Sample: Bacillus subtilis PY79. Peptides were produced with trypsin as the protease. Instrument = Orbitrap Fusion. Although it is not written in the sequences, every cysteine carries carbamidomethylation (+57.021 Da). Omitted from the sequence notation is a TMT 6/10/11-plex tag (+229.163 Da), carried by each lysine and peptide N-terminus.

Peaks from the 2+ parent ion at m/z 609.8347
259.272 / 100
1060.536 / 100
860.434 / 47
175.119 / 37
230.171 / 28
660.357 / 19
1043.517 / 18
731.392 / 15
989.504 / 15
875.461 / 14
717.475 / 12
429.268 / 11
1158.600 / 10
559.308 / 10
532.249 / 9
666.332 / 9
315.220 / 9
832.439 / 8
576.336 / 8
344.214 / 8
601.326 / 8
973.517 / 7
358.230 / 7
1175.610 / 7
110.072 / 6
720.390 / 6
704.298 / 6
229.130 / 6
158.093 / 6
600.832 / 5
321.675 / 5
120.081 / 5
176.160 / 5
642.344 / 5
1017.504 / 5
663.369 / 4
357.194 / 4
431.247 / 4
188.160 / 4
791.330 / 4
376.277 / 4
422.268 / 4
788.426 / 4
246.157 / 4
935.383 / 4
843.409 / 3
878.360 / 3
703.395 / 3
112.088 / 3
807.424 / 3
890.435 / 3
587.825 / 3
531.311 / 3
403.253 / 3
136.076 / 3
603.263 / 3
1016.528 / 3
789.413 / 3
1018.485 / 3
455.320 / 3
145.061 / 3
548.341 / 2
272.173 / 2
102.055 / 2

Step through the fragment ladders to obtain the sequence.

For precursor m/z 609.8347 and charge 2+: neutral mass 1217.655 Da.

Take water plus a proton (19.018) as the start and read the y series from the C-terminus:
y1 175.119: +156.101 = R
y2 246.157: +71.038 = A
y? 788.426: +542.269 = a stretch of undetermined residues
y? 875.461: +87.035 = S
Whole peptide (MH+) minus the last y ion: 343.20 = N with the terminal +229.16

The b-ion series, read from the N-terminus, with a start of 1.007 (one proton):
b1 344.214: +343.207 = N with the terminal +229.16
b2 431.247: +87.033 = S
b3 559.308: +128.061 = Q
b4 660.357: +101.049 = T
b5 731.392: +71.035 = A
b6 860.434: +129.042 = E
b7 973.517: +113.083 = L/I
Delta mass, final b ion to full peptide (MH+ minus water): 227.13 = maybe A + R, or L/I + N, or Q + V; order not shown

The peptide comes out as NSQTAEIAR, calculated mass 1217.657 Da. The mass differences alone cannot distinguish L from I.

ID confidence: secure
Annotated peaks: 102.055 immonium E; 112.088 immonium R-NH3; 158.093 y(1)-NH3; 175.119 y(1); 229.130 y(2)-NH3; 230.171 cleaved tag; 246.157 y(2); 344.214 b(1); 403.253 a(2); 431.247 b(2); 531.311 a(3); 559.308 b(3); 600.832 precursor-H2O++; 601.326 precursor-NH3++; 642.344 b(4)-H2O; 660.357 b(4); 703.395 a(5); 731.392 b(5); 788.426 y(7); 832.439 a(6); 843.409 b(6)-NH3; 860.434 b(6); 875.461 y(8); 973.517 b(7)
Another precursor seems to contribute: QAFSGSSGSSGDNQDR (3+), giving 429.268 b(2); 532.249 y(4); 576.336 b(3); 663.369 b(4); 704.298 y(6); 720.390 b(5); 791.330 y(7); 807.424 b(6); 878.360 y(8); 935.383 y(9)